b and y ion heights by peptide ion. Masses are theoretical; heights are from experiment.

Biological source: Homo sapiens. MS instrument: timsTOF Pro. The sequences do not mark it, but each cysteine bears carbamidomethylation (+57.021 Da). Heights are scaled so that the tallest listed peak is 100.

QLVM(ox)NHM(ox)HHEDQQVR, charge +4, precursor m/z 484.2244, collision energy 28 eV
(1195.527 33.15) (y9)
(1048.492 15.76) (y8)
(911.433 5.44) (y7)
(774.374 47.29) (y6)
(766.822 41.31) (b12++)
(723.818 37.50) (y11++)
(666.797 30.98) (y10++)
(645.331 47.29) (y5)
(598.267 40.77) (y9++)
(580.758 32.62) (b9++)
(530.305 100.00) (y4)
(524.750 56.54) (y8++)
(456.220 72.80) (y7++)
(402.246 39.67) (y3)
(341.218 5.44) (b3)
(274.187 32.06) (y2)

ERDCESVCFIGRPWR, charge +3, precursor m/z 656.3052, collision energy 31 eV
(1183.451 16.55) (b9)
(1036.382 17.24) (b8)
(931.526 42.75) (y7)
(896.898 28.96) (b14++)
(876.352 39.99) (b7)
(841.382 62.06) (y13++)
(803.859 37.23) (b13++)
(784.458 38.62) (y6)
(777.283 38.62) (b6)
(755.332 37.23) (b12++)
(703.854 53.12) (y11++)
(690.251 34.47) (b5)
(671.374 36.55) (y5)
(648.771 37.23) (b10++)
(639.332 42.07) (y10++)
(595.816 39.99) (y9++)
(561.209 8.28) (b4)
(546.282 25.51) (y8++)
(466.267 37.94) (y7++)
(458.251 100.00) (y3)
(401.178 35.18) (b3)
(392.732 61.38) (y6++)

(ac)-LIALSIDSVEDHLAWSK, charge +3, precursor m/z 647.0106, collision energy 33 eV
(1399.685 23.00) (y12)
(1286.601 13.00) (y11)
(1171.574 36.01) (y10)
(1084.542 52.00) (y9)
(985.474 56.01) (y8)
(856.431 37.99) (y7)
(853.443 27.00) (b15++)
(835.923 75.98) (y15++)
(800.404 35.01) (y14++)
(743.862 60.99) (y13++)
(741.404 60.01) (y6)
(700.346 70.02) (y12++)
(643.804 70.02) (y11++)
(604.345 79.00) (y5)
(586.291 49.00) (y10++)
(542.775 83.98) (y9++)
(540.339 11.00) (b5)
(493.241 100.00) (y8++)
(491.261 62.01) (y4)
(453.307 39.99) (b4)
(420.224 25.00) (y3)
(340.223 79.00) (b3)
(269.186 83.98) (b2)
(234.145 66.02) (y2)

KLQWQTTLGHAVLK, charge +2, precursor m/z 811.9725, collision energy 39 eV
(1494.843 25.98) (y13)
(1381.759 62.35) (y12)
(1253.700 28.56) (y11)
(1193.643 68.85) (b10)
(1067.621 27.27) (y10)
(939.562 63.62) (y9)
(886.478 33.76) (b7)
(838.515 59.72) (y8)
(785.430 46.75) (b6)
(684.383 12.99) (b5)
(624.383 100.00) (y6)
(567.361 28.56) (y5)
(556.324 61.04) (b4)
(430.302 32.47) (y4)
(370.245 92.19) (b3)
(359.265 93.51) (y3)
(260.197 57.13) (y2)

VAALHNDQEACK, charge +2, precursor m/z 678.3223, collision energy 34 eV
(1049.501 56.84) (b10)
(1001.411 36.84) (y8)
(978.464 100.00) (b9)
(864.352 30.52) (y7)
(849.421 12.63) (b8)
(750.309 37.89) (y6)
(635.282 56.84) (y5)
(606.336 42.11) (b6)
(355.234 37.89) (b4)
(307.143 52.64) (y2)